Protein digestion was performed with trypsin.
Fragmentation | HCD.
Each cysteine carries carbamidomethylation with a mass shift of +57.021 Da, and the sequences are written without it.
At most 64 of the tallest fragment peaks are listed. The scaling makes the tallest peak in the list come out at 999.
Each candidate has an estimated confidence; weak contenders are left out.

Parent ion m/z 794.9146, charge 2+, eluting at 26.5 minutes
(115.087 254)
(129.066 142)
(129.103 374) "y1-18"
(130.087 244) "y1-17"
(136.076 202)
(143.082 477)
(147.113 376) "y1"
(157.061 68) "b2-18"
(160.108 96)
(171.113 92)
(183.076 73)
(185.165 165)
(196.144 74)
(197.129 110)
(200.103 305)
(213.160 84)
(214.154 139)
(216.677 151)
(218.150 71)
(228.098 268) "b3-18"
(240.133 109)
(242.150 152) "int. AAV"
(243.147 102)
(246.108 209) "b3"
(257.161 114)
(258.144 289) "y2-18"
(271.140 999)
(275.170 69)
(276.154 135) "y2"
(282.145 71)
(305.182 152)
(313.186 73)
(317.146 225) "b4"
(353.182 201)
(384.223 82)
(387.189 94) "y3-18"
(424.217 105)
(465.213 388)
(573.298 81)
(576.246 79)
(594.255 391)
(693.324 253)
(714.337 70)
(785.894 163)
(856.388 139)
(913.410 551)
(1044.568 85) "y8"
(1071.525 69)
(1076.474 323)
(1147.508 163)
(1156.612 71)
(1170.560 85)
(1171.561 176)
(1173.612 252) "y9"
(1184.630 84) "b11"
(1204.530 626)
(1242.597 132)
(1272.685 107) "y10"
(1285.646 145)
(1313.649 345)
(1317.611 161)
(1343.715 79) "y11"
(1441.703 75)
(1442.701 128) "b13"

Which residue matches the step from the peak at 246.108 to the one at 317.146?
Gap of 71.038 observed, consistent with residue mass 71.037 for alanine (A).

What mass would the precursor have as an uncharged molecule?
1587.815 Da, obtained as 2 × (m/z − 1.00728).

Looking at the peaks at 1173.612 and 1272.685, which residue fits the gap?
A difference of 99.073 is observed; it matches valine (V), residue mass 99.068.

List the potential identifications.
1. SSAAVEQLREIEEK (0.99)

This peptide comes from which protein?
Tropomyosin (EmuJ_000943600, A0A068YHD3), residues 120 to 133.

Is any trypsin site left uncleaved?
1 missed, following R9.